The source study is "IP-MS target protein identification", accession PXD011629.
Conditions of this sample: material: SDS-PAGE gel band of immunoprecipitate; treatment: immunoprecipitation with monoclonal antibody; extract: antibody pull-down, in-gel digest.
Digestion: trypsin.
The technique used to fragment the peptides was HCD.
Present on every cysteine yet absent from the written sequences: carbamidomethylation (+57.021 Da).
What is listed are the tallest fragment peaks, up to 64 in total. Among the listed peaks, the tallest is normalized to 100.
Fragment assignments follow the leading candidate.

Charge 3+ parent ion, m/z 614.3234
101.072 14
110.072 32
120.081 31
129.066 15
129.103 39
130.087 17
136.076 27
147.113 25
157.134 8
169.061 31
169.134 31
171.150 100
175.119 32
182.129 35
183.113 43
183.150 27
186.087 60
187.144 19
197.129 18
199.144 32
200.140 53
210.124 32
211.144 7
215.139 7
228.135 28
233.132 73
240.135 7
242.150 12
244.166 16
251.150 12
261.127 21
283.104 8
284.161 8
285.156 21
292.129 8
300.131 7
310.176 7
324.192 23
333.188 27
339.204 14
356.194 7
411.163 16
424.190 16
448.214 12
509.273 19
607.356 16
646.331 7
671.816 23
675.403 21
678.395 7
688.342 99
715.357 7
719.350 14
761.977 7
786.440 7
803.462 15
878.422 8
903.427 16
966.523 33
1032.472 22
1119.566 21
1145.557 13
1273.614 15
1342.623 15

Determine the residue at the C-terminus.
It is lysine (K).

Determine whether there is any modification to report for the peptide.
No, nothing to report.

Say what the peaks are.
147.113,y1 +K
310.176,y2 +Y
509.273,y4 +AQ
646.331,y5 +H
903.427,y7 +QE
1032.472,y8 +E
1145.557,y9 +L
1273.614,y11 +GA
715.357,y13(2+) +GV
228.135,b2 +QV
129.103,y1-H2O
130.087,y1-NH3
210.124,b2-H2O
324.192,b3-NH3
607.356,b7-H2O
678.395,b8-H2O
101.072,a1
200.140,a2
242.150,IAG internal
285.156,AGVG internal
110.072,immonium H
136.076,immonium Y

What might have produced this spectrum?
  QVIAGVGALEQEHAQYK: 99%

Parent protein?
Ras GTPase-activating protein 3 (RASA3, Q14644, Homo sapiens), residues 782 to 798.